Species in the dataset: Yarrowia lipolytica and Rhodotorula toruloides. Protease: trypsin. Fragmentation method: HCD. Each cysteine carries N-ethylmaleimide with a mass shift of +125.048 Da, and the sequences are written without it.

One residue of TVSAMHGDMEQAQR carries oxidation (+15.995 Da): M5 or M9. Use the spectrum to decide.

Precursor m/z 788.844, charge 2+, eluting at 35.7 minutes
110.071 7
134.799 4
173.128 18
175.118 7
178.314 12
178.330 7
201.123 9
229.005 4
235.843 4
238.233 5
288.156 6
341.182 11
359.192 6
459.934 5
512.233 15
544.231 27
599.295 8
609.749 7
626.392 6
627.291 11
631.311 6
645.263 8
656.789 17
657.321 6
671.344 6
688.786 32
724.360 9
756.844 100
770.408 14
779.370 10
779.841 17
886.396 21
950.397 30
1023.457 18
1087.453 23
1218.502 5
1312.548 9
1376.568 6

Checked against y9++ at 544.231, y8 at 950.397 and y9 at 1087.453: M9 fits, no fit for M5. The site turns out to be M9: TVSAMHGDM[+15.9949]EQAQR.

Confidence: 99%
Peak labels: 175.118 -> y1 | 631.311 -> y5 | 950.397 -> y8 | 1087.453 -> y9 | 544.231 -> y9++ | 1218.502 -> y10 | 609.749 -> y10++ | 645.263 -> y11++ | 1376.568 -> y12 | 688.786 -> y12++ | 201.123 -> b2 | 288.156 -> b3 | 359.192 -> b4 | 627.291 -> b6 | 886.396 -> y8-CH4SO | 1023.457 -> y9-CH4SO | 512.233 -> y9-CH4SO++ | 656.789 -> y12-CH4SO++ | 341.182 -> b4-H2O | 173.128 -> a2 | 599.295 -> a6 | 756.844 -> precursor-CH4SO++ | 779.841 -> precursor-H2O++ | 110.071 -> immonium H